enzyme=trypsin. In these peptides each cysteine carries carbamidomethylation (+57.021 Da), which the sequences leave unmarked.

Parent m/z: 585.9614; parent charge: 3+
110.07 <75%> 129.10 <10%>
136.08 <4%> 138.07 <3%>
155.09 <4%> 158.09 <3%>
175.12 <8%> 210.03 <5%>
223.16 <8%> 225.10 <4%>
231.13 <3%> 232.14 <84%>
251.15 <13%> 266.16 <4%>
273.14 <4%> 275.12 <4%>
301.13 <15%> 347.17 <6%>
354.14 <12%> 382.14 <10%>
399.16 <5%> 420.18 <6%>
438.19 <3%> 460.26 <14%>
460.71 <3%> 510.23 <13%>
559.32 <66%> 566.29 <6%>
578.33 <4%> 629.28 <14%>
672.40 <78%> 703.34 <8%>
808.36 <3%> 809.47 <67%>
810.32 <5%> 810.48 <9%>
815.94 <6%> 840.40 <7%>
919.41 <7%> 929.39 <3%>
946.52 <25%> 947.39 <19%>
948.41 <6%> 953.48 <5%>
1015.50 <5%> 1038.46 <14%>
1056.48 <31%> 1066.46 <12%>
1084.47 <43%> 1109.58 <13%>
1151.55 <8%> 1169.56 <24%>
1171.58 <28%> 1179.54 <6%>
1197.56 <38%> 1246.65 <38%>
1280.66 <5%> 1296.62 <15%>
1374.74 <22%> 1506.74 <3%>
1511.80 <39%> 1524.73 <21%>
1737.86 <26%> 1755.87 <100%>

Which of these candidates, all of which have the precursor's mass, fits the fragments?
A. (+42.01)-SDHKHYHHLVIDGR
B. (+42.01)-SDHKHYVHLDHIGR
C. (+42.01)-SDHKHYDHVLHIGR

Answer: A
The b and y ions that match come to 18 for A, 10 for B and 10 for C.

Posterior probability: 99%
Labelled peaks:
immonium H	110.07
immonium Y	136.08
y1-17	158.09
y1	175.12
internal HL-28	223.16
y2	232.14
internal HL	251.15
internal HK	266.16
internal HY-28	273.14
internal HH	275.12
internal HY	301.13
y3	347.17
a3	354.14
b3	382.14
internal HYH	438.19
y4	460.26
b4	510.23
y5	559.32
internal HKHY	566.29
b5-18	629.28
y6	672.40
y7	809.47
b7-18	929.39
y8	946.52
a8	1056.48
b8-18	1066.46
b8	1084.47
y9	1109.58
a9	1169.56
b9-18	1179.54
b9	1197.56
y10	1246.65
b10	1296.62
y11	1374.74
b12-18	1506.74
y12	1511.80
b12	1524.73
prec	1755.87